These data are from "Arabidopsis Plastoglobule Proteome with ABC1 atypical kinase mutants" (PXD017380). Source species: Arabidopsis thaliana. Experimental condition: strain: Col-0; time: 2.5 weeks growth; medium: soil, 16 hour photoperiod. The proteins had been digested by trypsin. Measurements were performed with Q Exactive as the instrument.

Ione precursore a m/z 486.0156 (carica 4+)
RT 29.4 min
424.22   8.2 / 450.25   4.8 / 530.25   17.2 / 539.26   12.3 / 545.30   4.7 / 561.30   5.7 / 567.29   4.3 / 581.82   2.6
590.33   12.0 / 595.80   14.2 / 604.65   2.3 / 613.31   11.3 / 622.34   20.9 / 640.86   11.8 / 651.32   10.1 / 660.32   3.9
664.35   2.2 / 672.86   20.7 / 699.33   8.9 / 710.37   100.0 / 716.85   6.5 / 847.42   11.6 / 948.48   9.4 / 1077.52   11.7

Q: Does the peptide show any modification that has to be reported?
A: No.

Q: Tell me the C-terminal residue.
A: Arginine (R).

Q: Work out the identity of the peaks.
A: 450.25 y3; 613.31 y4; 710.37 y5; 847.42 y6; 424.22 y6 2+; 948.48 y7; 1077.52 y8; 539.26 y8 2+; 595.80 y9 2+; 716.85 y11 2+; 567.29 y14 3+; 530.25 y8-H2O 2+; 651.32 y10-NH3 2+

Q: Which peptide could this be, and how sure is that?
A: {"IKPAVNQIETHPYFQR": "99%"}

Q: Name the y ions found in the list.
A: y3, y4, y5, y6, y7, y8, y9, y11 and y14.

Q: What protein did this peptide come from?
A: Putative NADPH dependent mannose 6-phosphate reductase (Q8LD92), residues 176 to 191 (other genes whose proteins hold it: 4).

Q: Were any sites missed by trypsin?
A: None present.